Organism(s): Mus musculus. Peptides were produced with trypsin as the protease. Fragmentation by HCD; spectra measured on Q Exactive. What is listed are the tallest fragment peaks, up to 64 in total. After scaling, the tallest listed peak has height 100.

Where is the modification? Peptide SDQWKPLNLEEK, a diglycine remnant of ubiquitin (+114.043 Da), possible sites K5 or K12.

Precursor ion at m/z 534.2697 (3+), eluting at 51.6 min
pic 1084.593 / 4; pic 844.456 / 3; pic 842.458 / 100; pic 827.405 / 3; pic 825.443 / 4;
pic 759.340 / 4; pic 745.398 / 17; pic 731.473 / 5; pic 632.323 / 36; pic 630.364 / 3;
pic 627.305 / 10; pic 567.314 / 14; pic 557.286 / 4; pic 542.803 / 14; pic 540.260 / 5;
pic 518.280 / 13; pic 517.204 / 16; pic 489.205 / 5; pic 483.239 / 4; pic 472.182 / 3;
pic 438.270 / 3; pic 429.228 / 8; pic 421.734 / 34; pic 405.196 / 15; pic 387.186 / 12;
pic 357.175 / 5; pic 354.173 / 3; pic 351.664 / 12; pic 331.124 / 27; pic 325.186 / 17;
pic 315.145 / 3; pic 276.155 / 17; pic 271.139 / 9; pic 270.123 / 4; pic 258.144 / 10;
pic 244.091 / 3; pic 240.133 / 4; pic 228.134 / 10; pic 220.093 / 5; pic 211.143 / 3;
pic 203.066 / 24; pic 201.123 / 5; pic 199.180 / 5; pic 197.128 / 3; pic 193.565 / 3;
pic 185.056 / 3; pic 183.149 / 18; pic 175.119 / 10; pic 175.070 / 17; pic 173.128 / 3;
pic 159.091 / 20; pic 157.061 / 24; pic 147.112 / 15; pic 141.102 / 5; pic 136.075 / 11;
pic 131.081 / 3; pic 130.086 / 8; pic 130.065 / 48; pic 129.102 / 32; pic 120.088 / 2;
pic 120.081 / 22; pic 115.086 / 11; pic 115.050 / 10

The modification is placed on K5, which gives SDQWK[GG]PLNLEEK. Take y2 at 276.155, y7++ at 421.734 and y7 at 842.458: this evidence fits K5 and not K12.

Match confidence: confident, 99%
Marked peaks:
y7: 842.458
y5: 632.323
y7++: 421.734
y1-H2O: 129.102
b3: 331.124
b2: 203.066
imm. W: 159.091
PL-CO internal: 183.149
PLN internal: 325.186
a2: 175.070
y2: 276.155
b4: 517.204
y3: 405.196
y1: 147.112
PLNLE internal: 567.314
y8++: 542.803
y4: 518.280
y3-H2O: 387.186
y2-H2O: 258.144
LN internal: 228.134
y1-NH3: 130.086
a4: 489.205
NLE internal: 357.175
b5: 759.340
y8: 1084.593
DQ internal: 244.091
PL internal: 211.143
QW internal: 315.145
PLNL internal: 438.270
b2-H2O: 185.056